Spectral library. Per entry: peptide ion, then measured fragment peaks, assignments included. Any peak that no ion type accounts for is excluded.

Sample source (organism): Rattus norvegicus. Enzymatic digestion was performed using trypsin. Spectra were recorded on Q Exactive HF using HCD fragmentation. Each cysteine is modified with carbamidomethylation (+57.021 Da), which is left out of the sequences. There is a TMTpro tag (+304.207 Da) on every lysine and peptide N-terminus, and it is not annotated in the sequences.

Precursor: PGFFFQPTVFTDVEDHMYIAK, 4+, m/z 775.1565
* 120.081 | 100 = imm. F
* 136.076 | 11 = imm. Y
* 171.113 | 6 = internal-PT-CO
* 181.097 | 10 = internal-PT-H2O
* 199.108 | 6 = internal-PT
* 276.134 | 5 = internal-FQ
* 305.214 | 14 = intact tag
* 451.320 | 45 = y1
* 459.289 | 12 = b2
* 522.358 | 19 = y2
* 578.363 | 14 = a3
* 606.357 | 38 = b3
* 635.441 | 9 = y3
* 725.431 | 10 = a4
* 753.426 | 34 = b4
* 798.505 | 10 = y4
* 872.499 | 4 = a5
* 900.495 | 8 = b5
* 929.545 | 4 = y5
* 1028.553 | 5 = b6
Assignment confidence: confident, 99%